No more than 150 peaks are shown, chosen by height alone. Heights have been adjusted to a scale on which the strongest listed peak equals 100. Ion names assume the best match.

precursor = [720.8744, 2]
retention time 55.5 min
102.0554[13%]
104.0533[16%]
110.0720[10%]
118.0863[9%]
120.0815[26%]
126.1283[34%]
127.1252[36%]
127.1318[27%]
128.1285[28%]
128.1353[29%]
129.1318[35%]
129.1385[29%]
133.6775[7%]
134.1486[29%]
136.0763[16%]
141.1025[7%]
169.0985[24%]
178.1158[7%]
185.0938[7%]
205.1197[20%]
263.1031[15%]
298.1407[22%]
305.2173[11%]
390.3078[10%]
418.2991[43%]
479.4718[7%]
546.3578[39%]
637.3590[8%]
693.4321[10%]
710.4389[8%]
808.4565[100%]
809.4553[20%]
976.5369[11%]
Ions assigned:
y1+	118.09
y2+	205.12
b1+	418.30
b2+	546.36
b3+	693.43
b4+	808.46
b6+	976.54
a1+	390.31
internal PA-CO	141.10
internal PA	169.10
internal FD	263.10
internal PAE	298.14
imm E	102.06
imm M	104.05
imm F	120.08
tag ion	305.22
reporter ion	126.13
reporter ion	127.13
reporter ion	127.13
reporter ion	128.13
reporter ion	128.14
reporter ion	129.13
reporter ion	129.14
reporter ion	134.15
b4+ isotope	809.46
Sequences that fit: {"(tmtpro)-IQFDPAEMSV": "99%"}
Elemental formula: C58[13C]7H102N12[15N]2O20S
Error: +3.6 ppm
Bonds covered: 7 of 9
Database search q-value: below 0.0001
Source protein: Antiviral innate immune response receptor RIG-I (Rigi, Q6Q899)
Location: 917-926
Residues the ladder does not order: P5-A6, E7-M8

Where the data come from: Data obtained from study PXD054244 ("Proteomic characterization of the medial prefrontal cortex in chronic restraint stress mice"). Biological source: Mus musculus. Sample details: material: medial prefrontal cortex. The peptides come from proteins digested with trypsin. These spectra were measured on Orbitrap Fusion Lumos.